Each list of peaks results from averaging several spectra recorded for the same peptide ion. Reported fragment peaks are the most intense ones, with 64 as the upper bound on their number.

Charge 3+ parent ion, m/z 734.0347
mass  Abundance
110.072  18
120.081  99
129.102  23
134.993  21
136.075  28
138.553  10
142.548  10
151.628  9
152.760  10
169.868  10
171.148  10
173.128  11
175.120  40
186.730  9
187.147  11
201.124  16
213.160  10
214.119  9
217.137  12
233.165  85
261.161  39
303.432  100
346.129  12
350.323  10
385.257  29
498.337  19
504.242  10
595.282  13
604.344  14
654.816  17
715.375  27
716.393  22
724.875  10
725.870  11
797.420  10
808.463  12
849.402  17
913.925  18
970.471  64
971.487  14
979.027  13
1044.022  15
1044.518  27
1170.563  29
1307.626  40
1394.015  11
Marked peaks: 110.072 [immonium H], 120.081 [immonium F], 136.075 [immonium Y], 175.120 [y1], 233.165 [a2], 261.161 [b2], 385.257 [y3], 498.337 [y4], 504.242 [int(FLEN)], 808.463 [y6], 849.402 [y13 2+], 913.925 [y14 2+], 970.471 [y15 2+], 1044.022 [y16 2+], 1044.518 [y16 2+ M+1], 1170.563 [y9], 1307.626 [y10]
Leading candidate: IFLENLYHSDC[+57.0215]YFLPIR, probability 99%
Chemical formula: C104H150N24O27S
Theoretical neutral mass: 2199.0823 Da
Source protein: Putative anti-FlhC(2)FlhD(4) factor YdiV (ydiV, P76204)
Location: 3-19
Species: Escherichia coli
Stretches of unproven order: N5-Y7, S9-C11, Y12-F13, P15-I16

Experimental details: Biological source: Escherichia coli. The spectra were recorded with HCD fragmentation.